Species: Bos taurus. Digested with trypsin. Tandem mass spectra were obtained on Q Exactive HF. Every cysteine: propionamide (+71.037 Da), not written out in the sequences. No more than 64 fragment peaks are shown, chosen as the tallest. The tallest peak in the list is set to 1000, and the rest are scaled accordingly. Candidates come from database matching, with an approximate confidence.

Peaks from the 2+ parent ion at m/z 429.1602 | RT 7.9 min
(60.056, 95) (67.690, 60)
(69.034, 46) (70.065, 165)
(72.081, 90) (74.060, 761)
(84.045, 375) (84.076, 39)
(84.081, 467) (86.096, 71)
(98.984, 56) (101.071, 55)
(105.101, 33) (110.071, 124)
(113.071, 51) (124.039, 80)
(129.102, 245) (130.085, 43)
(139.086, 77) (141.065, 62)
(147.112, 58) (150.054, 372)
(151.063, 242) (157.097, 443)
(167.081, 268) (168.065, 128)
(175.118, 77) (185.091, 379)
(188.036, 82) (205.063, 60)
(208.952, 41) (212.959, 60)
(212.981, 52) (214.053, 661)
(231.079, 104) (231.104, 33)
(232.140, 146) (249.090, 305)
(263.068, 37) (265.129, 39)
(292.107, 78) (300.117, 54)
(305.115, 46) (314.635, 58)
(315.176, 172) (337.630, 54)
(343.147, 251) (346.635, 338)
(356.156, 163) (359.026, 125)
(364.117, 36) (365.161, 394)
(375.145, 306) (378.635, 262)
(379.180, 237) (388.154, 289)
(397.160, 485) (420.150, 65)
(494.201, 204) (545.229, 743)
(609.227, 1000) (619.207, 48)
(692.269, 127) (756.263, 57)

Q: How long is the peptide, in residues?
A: The peptide is 7 residues long.

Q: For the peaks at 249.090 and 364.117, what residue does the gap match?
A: Gap: 115.027 | Match: aspartate (D) | Residue mass: 115.027

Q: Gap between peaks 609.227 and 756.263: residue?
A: Here the gap is 147.036, a match for methionine (M) with oxidation with its residue mass of 147.035.

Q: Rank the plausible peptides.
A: TM[+15.9949]DDM[+15.9949]GR - very strong, 99%

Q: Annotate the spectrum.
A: {"74.060": "a1", "175.118": "y1", "185.091": "b2-64", "231.079": "b2-18", "232.140": "y2", "249.090": "b2", "300.117": "b3-64", "305.115": "y5(2+)", "315.176": "y3-64", "346.635": "y6-64(2+)", "364.117": "b3", "378.635": "y6(2+)", "379.180": "y3", "397.160": "parent-64(2+)", "420.150": "parent-18(2+)", "494.201": "y4", "545.229": "y5-64", "609.227": "y5", "692.269": "y6-64", "756.263": "y6"}

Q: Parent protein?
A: Amine oxidase [flavin-containing] B (MAOB, P56560), residues 121 to 127.

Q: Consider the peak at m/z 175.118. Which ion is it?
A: The signal at m/z 175.118 corresponds to y1, namely the last residue (R), charge 1+.

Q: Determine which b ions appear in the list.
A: b2 and b3.